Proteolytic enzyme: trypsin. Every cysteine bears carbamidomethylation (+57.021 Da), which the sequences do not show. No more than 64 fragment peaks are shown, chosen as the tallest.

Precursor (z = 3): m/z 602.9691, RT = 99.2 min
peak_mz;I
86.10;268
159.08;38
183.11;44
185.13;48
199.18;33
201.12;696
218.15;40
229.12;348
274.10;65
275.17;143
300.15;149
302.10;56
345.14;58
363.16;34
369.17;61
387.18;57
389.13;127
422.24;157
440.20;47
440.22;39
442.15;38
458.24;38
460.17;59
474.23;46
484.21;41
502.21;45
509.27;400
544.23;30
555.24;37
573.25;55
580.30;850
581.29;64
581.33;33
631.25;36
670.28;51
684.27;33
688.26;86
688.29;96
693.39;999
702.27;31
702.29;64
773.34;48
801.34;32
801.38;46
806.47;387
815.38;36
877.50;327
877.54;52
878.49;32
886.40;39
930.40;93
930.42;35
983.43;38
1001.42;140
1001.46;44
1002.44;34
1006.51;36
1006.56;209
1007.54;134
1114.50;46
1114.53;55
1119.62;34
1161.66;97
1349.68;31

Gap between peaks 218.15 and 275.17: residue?
With a residue mass of 57.02, glycine (G) matches the gap of 57.02.

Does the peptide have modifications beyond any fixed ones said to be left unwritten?
No, nothing to report.

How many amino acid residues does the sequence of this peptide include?
The peptide has 18 residues.

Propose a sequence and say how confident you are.
- DLASADDIEALIASFGAK | 99%

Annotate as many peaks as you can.
y7: 693.39
y6: 580.30
a2: 201.12
y5: 509.27
y8: 806.47
b2: 229.12
y9: 877.50
y10: 1006.56
y4: 422.24
b3: 300.15
y3: 275.17
b10: 1001.42
internal-SADD: 389.13
b7: 688.29
b9: 930.40
internal-SAD: 274.10
b4-H2O: 369.17
b4: 387.18
b11: 1114.53
b6: 573.25
b7-H2O: 670.28
internal-LA: 185.13
b8: 801.38
y2: 218.15
b5-H2O: 440.22
b10-H2O: 983.43
b6-H2O: 555.24
y11: 1119.62
internal-ASFG: 363.16
y13: 1349.68

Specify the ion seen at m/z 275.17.
The peak at m/z 275.17 belongs to y3, i.e. the last 3 residues (GAK), charge 1+.

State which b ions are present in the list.
b2, b3, b4, b6, b7, b8, b9, b10 and b11.